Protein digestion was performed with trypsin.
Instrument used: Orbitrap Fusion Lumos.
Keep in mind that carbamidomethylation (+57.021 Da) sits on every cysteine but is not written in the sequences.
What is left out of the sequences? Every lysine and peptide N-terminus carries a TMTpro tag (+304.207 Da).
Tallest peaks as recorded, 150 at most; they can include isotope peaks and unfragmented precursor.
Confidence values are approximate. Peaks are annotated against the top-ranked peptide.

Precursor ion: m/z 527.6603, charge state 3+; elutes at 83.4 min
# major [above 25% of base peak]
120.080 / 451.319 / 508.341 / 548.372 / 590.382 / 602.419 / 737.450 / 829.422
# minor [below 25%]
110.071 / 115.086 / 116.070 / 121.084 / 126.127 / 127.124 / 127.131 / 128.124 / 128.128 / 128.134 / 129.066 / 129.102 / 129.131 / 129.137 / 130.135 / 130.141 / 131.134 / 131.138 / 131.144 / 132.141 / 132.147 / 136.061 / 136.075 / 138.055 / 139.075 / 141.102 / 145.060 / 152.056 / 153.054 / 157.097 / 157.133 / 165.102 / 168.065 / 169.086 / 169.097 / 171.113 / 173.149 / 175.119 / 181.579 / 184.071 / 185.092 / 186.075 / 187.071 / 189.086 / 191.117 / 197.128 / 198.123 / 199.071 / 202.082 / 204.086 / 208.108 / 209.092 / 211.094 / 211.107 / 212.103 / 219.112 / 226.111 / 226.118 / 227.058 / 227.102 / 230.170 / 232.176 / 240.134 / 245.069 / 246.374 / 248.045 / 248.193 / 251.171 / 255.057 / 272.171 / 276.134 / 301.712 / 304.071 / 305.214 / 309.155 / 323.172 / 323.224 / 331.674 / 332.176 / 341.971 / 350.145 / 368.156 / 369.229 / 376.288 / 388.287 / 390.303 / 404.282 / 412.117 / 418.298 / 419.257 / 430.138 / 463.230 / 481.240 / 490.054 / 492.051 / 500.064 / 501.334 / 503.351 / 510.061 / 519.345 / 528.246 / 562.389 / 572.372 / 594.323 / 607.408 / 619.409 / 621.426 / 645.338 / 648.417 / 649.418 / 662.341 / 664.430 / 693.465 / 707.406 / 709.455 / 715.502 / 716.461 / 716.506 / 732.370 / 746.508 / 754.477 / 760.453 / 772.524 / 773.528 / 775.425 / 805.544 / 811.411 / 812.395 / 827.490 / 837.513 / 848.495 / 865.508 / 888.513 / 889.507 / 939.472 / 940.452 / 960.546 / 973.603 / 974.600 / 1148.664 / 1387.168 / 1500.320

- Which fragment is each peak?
  imm(F): 120.080
imm(F) iso1: 121.084
reporter: 126.127
reporter: 127.124
reporter: 127.131
reporter: 128.124
reporter: 128.128
reporter: 128.134
reporter: 129.131
reporter: 129.137
reporter: 130.135
reporter: 130.141
reporter: 131.134
reporter: 131.138
reporter: 131.144
reporter: 132.141
reporter: 132.147
internal PA-CO: 141.102
internal PA: 169.097
internal AF-CO: 191.117
internal QP-CO: 198.123
internal AF: 219.112
internal QP: 226.118
internal FQ: 276.134
tag ion: 305.214
a1: 390.303
b1: 418.298
y1: 451.319
b2-H2O: 501.334
b2: 519.345
y2: 548.372
a3: 562.389
b3-H2O: 572.372
b3: 590.382
y3: 619.409
a4: 709.455
y4: 716.461
b4: 737.450
y5-NH3: 827.490
a5: 837.513
b5: 865.508

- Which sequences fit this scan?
  LTAFQPAPK
Reliability: near certain

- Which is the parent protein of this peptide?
  Pyrroline-5-carboxylate reductase 1, mitochondrial (Pycr1, Q922W5), residues 108 to 116.